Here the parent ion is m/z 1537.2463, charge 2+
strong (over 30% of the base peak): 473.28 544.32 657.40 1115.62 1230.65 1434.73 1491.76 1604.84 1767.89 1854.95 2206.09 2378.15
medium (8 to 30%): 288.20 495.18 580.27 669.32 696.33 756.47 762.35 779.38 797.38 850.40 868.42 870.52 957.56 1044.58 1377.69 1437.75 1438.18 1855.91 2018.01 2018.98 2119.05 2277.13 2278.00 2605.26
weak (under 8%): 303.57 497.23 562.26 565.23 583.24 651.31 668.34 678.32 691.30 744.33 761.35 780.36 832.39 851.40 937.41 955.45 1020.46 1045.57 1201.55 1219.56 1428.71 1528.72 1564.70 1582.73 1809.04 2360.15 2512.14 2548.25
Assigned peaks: y2 +LR 288.20, y4 +GQ 473.28, y5 +A 544.32, y6 +L 657.40, y7 +V 756.47, y8 +N 870.52, y9 +S 957.56, y10 +S 1044.58, y11 +A 1115.62, y12 +D 1230.65, y14 +GF 1434.73, y15 +G 1491.76, y16 +L 1604.84, y17 +Y 1767.89, y18 +S 1854.95, y19 +Y 2018.01, y20 +T 2119.05, y21 +S 2206.09, y22 +A 2277.13, y23 +T 2378.15, y25 +GL 2548.25, y26 +G 2605.26, b7 583.24, b8 +L 696.33, b9 +T 797.38, b10 +A 868.42, b11 +S 955.45, b13 +TY 1219.56, b16 +SYL 1582.73, y23-H2O 2360.15, y29-H2O(2+) 1428.71, b7-H2O 565.23, b8-H2O 678.32, b9-H2O 779.38, b9-NH3 780.36, b10-H2O 850.40, b10-NH3 851.40, b13-H2O 1201.55, b26-H2O 2512.14, a8 668.34, precursor-NH3(2+) 1528.72
Hits:
  AQGPDGGLTASTYSYLGGFDASSNVLAGQLR (confidence 99%)
PTMs: none
Elemental formula: C133H205N37O47
Matched intensity: 79%
Bonds covered: 23 of 30
Residues whose order the peaks leave open: A1-D5, G18-F19, G28-Q29, L30-R31

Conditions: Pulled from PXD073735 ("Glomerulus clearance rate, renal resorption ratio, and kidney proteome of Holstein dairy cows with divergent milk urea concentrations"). The biological material was derived from Bos taurus. Recorded for this sample: strain: German Holstein; material: kidney cortex and medulla; medium: total mixed ration, 15% crude protein. Proteins were subjected to digestion with trypsin. The data come from Q Exactive HF.